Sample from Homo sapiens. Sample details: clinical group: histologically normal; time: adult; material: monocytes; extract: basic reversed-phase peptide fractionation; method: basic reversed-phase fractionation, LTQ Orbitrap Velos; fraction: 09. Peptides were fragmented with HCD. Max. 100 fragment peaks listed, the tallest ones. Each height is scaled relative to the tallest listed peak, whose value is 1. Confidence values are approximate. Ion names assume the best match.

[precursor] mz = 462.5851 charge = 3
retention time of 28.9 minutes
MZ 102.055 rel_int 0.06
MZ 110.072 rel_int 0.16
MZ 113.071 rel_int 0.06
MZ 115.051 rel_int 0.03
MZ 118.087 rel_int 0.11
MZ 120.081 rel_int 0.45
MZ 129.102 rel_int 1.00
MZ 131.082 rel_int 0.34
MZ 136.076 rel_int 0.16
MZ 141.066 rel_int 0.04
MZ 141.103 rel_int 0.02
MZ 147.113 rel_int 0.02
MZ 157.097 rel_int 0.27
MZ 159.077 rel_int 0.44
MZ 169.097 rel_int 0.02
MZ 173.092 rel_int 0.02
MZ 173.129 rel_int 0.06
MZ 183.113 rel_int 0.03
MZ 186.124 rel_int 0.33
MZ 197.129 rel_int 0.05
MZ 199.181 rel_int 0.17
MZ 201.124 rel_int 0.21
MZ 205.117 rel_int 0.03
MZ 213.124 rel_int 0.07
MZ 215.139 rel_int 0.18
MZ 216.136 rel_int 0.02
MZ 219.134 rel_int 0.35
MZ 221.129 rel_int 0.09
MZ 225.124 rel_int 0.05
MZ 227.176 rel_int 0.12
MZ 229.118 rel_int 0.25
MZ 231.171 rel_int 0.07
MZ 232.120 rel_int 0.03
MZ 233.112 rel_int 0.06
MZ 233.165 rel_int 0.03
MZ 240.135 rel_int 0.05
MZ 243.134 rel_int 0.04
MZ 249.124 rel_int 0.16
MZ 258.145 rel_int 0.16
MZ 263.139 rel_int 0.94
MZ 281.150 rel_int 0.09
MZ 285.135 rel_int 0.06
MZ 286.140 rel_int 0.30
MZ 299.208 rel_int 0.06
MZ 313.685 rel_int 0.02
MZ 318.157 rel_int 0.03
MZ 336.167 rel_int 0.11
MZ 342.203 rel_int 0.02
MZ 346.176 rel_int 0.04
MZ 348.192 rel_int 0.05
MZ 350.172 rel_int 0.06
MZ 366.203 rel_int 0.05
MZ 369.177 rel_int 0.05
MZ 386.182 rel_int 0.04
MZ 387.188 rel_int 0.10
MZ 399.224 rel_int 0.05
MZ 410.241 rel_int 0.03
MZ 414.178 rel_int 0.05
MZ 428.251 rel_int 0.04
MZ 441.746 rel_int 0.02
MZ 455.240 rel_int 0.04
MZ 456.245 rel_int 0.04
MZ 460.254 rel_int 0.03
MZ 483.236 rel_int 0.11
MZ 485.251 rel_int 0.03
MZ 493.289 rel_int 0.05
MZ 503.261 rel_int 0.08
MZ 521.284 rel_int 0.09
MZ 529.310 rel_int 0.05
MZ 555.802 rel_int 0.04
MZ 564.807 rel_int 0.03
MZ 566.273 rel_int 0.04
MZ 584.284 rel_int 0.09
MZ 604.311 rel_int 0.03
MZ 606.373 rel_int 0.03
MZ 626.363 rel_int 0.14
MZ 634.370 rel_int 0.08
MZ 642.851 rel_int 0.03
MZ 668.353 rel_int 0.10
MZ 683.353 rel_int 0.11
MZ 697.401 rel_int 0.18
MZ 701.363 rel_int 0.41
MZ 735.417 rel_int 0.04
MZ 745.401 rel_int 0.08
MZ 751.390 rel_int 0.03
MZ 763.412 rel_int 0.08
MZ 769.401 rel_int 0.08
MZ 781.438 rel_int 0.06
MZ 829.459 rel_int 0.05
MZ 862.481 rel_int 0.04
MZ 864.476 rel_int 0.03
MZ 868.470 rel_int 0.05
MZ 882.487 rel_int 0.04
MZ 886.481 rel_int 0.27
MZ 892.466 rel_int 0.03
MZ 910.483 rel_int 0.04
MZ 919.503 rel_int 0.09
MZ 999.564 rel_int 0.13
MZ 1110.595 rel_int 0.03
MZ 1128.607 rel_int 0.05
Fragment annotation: 118.087 [y1]; 219.134 [y2]; 366.203 [y3]; 503.261 [y4]; 604.311 [y5]; 701.363 [y6]; 829.459 [y7]; 886.481 [y8]; 999.564 [y9]; 1128.607 [y10]; 564.807 [y10++]; 642.851 [y12++]; 159.077 [b2]; 258.145 [b3]; 387.188 [b4]; 201.124 [y2-H2O]; 348.192 [y3-H2O]; 485.251 [y4-H2O]; 683.353 [y6-H2O]; 868.470 [y8-H2O]; 1110.595 [y10-H2O]; 555.802 [y10-H2O++]; 141.066 [b2-H2O]; 240.135 [b3-H2O]; 369.177 [b4-H2O]; 131.082 [a2]; 286.140 [int. GVE]; 299.208 [int. LGK]; 318.157 [int. PTH-H2O]; 336.167 [int. PTH]; 342.203 [int. VEL]; 386.182 [int. THF]; 399.224 [int. GVEL]; 428.251 [int. ELGK]; 483.236 [int. PTHF]; 584.284 [int. PTHFT]; 102.055 [imm(E)]; 110.072 [imm(H)]; 120.081 [imm(F)]
Peptide call: TGVELGKPTHFTV
Reliability: confident
Not ruled out: none close
PTMs: none; Theoretical neutral mass: 1384.7351 Da; Matched intensity: 43%; Backbone bonds with an ion: 12 of 12; Species: Homo sapiens; Neutral mass: 1384.733 Da; Stretches of unproven order: none